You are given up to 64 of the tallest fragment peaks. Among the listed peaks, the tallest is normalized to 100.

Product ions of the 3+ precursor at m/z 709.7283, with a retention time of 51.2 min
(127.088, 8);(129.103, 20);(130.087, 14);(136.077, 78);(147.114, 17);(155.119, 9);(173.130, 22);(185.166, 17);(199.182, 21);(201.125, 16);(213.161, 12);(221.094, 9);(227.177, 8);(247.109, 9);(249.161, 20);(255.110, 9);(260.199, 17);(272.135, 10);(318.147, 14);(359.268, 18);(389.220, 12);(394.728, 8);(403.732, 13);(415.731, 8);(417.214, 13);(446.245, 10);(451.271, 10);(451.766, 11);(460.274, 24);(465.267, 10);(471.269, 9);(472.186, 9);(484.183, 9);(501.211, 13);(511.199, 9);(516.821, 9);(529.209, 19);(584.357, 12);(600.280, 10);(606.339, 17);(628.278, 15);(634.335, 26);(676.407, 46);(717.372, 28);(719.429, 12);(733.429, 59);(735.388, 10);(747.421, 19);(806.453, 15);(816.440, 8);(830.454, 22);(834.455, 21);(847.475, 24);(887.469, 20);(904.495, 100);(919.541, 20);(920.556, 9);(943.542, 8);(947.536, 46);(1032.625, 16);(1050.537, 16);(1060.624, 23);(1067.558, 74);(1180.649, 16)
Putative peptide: DRKAYTVLLYGNGPGYVLK (99%)
Modified residues: none
Molecular formula: C99H155N25O27
Mass error: +5.0 ppm
Share of listed intensity explained: 78%
Cleavages seen: 14 of 18
Residues whose order the peaks leave open: D1-R2, K3-A4, P14-Y16
Identified fragments:
(127.088, 8) = none;(129.103, 20) = y1-H2O;(130.087, 14) = y1-NH3;(136.077, 78) = Y immonium;(147.114, 17) = y1;(155.119, 9) = none;(173.130, 22) = int TV-CO;(185.166, 17) = int VL-CO;(199.182, 21) = int LL-CO;(201.125, 16) = int TV;(213.161, 12) = int VL;(221.094, 9) = int YG;(227.177, 8) = int LL;(247.109, 9) = none;(249.161, 20) = none;(255.110, 9) = b2-NH3;(260.199, 17) = y2;(272.135, 10) = b2;(318.147, 14) = int PGY;(359.268, 18) = y3;(389.220, 12) = none;(394.728, 8) = none;(403.732, 13) = none;(415.731, 8) = y8-NH3++;(417.214, 13) = int PGYV;(446.245, 10) = none;(451.271, 10) = none;(451.766, 11) = none;(460.274, 24) = none;(465.267, 10) = b8-H2O++;(471.269, 9) = b4;(472.186, 9) = none;(484.183, 9) = none;(501.211, 13) = none;(511.199, 9) = none;(516.821, 9) = none;(529.209, 19) = none;(584.357, 12) = none;(600.280, 10) = none;(606.339, 17) = a5;(628.278, 15) = none;(634.335, 26) = b5;(676.407, 46) = y6;(717.372, 28) = b6-H2O;(719.429, 12) = none;(733.429, 59) = y7;(735.388, 10) = b6;(747.421, 19) = y14++;(806.453, 15) = a7;(816.440, 8) = b7-H2O;(830.454, 22) = y8-NH3;(834.455, 21) = b7;(847.475, 24) = y8;(887.469, 20) = y9-NH3;(904.495, 100) = y9;(919.541, 20) = a8;(920.556, 9) = none;(943.542, 8) = none;(947.536, 46) = b8;(1032.625, 16) = a9;(1050.537, 16) = y10-NH3;(1060.624, 23) = b9;(1067.558, 74) = y10;(1180.649, 16) = y11

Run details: This sample is of Homo sapiens origin. The digestion used trypsin. Acquired with HCD fragmentation.